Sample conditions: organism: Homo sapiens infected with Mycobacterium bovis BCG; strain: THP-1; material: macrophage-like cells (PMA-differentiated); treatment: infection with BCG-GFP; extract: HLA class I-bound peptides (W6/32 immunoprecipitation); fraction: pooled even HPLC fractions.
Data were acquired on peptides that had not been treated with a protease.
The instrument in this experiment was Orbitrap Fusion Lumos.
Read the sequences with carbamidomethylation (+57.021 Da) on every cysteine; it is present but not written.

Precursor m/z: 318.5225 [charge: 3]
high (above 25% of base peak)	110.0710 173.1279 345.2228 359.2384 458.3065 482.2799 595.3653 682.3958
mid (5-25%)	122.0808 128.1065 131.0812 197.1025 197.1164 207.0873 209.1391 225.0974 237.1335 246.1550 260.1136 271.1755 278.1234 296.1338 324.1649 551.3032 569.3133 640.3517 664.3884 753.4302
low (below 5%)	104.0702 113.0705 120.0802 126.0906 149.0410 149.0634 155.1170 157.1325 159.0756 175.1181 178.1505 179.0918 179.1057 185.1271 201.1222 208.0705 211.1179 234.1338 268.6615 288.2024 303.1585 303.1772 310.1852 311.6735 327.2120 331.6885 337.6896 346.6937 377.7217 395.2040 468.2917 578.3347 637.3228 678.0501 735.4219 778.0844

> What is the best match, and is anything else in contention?
1) SLASHVARL - 99%

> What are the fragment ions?
y2: 288.2024
y3: 359.2384
y4: 458.3065
y5: 595.3653
y6: 682.3958
y7: 753.4302
b2: 201.1222
y2-NH3: 271.1755
y5-NH3: 578.3347
y6-H2O: 664.3884
y7-H2O: 735.4219
a2: 173.1279
internal AS-CO: 131.0812
internal LA-CO: 157.1325
internal AS: 159.0756
internal LA: 185.1271
internal SH-CO: 197.1025
internal SH-H2O: 207.0873
internal HV-CO: 209.1391
internal SH: 225.0974
internal HV: 237.1335
internal ASH-H2O: 278.1234
internal ASH: 296.1338
internal SHV: 324.1649
internal VAR: 327.2120
internal ASHV: 395.2040
imm(H): 110.0710

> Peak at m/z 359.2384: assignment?
The signal at m/z 359.2384 corresponds to y3, namely the last 3 residues (ARL), charge 1+.

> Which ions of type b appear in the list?
b2.

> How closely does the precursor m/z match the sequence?
The m/z calculates to 318.5224, so the error is +0.3 ppm.